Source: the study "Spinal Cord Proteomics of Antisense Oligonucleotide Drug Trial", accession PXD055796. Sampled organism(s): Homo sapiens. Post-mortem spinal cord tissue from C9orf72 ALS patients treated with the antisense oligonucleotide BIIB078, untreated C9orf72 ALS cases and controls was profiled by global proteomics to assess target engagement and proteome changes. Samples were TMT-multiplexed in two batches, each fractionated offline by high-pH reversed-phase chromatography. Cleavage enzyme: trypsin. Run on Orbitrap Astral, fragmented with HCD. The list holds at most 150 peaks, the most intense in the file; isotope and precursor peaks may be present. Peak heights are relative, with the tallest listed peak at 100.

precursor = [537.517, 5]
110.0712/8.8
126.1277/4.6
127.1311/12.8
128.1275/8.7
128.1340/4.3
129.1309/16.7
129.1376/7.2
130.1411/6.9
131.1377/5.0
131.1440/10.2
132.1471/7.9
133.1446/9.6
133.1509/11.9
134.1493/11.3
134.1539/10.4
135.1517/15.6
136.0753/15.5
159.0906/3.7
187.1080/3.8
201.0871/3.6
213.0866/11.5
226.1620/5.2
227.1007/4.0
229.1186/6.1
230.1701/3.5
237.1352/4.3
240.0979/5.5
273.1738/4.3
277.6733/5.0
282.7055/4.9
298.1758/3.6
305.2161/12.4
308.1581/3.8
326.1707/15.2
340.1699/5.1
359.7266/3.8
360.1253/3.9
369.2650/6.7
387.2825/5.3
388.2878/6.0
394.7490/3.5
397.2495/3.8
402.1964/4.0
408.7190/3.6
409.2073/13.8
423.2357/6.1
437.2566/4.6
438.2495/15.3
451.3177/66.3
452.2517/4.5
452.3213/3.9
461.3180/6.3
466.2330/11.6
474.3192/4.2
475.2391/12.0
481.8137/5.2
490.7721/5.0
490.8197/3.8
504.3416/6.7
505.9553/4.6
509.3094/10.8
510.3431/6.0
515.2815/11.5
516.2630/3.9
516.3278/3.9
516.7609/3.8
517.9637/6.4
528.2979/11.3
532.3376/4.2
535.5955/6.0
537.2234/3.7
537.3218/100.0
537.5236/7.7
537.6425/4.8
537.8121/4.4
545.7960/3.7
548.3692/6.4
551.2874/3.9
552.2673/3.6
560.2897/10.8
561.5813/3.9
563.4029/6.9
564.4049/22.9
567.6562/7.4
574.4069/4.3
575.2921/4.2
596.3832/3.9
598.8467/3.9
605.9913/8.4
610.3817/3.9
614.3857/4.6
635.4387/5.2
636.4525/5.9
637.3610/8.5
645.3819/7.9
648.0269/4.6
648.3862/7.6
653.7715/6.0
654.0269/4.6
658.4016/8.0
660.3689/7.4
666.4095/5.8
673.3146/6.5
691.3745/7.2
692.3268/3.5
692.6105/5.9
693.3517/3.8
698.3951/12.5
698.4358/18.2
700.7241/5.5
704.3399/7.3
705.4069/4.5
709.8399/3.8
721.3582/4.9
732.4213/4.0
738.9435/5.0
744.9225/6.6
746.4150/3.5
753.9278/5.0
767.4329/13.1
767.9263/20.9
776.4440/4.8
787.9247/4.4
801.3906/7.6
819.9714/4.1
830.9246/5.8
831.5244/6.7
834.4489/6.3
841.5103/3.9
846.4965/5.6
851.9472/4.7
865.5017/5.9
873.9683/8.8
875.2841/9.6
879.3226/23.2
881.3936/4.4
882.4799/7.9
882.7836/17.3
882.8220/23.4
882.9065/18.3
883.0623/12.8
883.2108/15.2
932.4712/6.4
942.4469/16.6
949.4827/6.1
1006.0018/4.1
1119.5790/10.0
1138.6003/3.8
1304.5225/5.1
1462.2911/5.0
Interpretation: QQVHVELDVAK[+304.2071]PDLTAALK[+304.2071] (very strong, 99%)
Modified residues: a TMTpro tag on K11 and a TMTpro tag on K19
Chemical formula: C108[13C]14H205N27[15N]4O35
Cleavages seen: 9 of 18
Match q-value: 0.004
Protein's organism: Homo sapiens
Observed mass: 2682.549 Da
Residues whose order the peaks leave open: Q1-E6, V9-A10, P12-D13, L14-A16
Fragment assignments:
451.3177: y1
564.4049: y2
767.9263: b11-NH3++
129.1309: tag reporter
135.1517: tag reporter
326.1707: int(PDL)
409.2073: b7-NH3++
767.4329: b11-H2O++
127.1311: tag reporter
305.2161: whole tag
475.2391: b8++
133.1509: tag reporter
466.2330: b8-H2O++
134.1493: tag reporter
560.2897: b10++
509.3094: y7-H2O++
134.1539: tag reporter
131.1440: tag reporter
1119.5790: b10
133.1446: tag reporter
873.9683: b13-NH3++
110.0712: immonium H
128.1275: tag reporter
132.1471: tag reporter
882.4799: b13++
704.3399: b6-NH3
129.1376: tag reporter
130.1411: tag reporter
517.9637: b11+++
834.4489: b7
949.4827: b8
240.0979: b2-NH3
635.4387: y3
226.1620: y1++
131.1377: tag reporter
721.3582: b6
282.7055: y2++
776.4440: b11++
126.1277: tag reporter
128.1340: tag reporter
575.2921: b5-NH3
516.2630: b9-NH3++
452.3213: y1 iso1
551.2874: b10-H2O++
516.7609: b9-NH3++ iso1
408.7190: b7-H2O++